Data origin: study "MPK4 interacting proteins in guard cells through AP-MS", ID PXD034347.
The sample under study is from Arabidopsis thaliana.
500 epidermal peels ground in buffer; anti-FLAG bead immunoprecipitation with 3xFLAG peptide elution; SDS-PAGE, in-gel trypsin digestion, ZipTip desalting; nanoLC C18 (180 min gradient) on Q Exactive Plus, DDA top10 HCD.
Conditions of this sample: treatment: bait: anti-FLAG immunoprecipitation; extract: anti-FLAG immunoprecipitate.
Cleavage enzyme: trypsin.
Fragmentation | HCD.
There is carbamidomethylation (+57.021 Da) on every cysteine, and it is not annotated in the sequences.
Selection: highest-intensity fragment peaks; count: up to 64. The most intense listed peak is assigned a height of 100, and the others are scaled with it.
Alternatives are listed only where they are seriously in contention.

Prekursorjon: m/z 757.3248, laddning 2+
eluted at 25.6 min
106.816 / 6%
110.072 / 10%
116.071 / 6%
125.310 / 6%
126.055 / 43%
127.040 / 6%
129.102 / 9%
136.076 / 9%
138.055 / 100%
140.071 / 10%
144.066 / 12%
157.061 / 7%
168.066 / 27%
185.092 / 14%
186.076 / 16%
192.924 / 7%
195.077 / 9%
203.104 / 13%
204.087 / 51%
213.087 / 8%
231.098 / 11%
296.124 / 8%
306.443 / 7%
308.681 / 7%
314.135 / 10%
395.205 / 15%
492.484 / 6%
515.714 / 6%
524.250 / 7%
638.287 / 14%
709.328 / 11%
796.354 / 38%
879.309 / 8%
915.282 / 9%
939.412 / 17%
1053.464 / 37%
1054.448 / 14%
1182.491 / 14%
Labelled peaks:
395.205,y3 +GYR
524.250,y4 +E
638.287,y5 +N
709.328,y6 +A
796.354,y7 +S
939.412,y8 +E[Methyl]
1053.464,y9 +N
1182.491,y10 +E
231.098,b2 +ET
213.087,b2-18
314.135,b3-18
203.104,a2
136.076,imm. Y
Proposed peptide: ETTENE[Methyl]SANEGYR 0.90
Modified residues: methylation on E6
Molecular formula: C60H92N18O28
Calculated mass: 1512.6328 Da
Share of listed intensity explained: 33%
Bonds covered: 9 of 12
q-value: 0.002
From protein: Photosystem II protein D1 (psbA, P83755)
Taxon: Arabidopsis thaliana
Neutral mass: 1512.635 Da
Order not shown by the fragments: E1-T2, G11-R13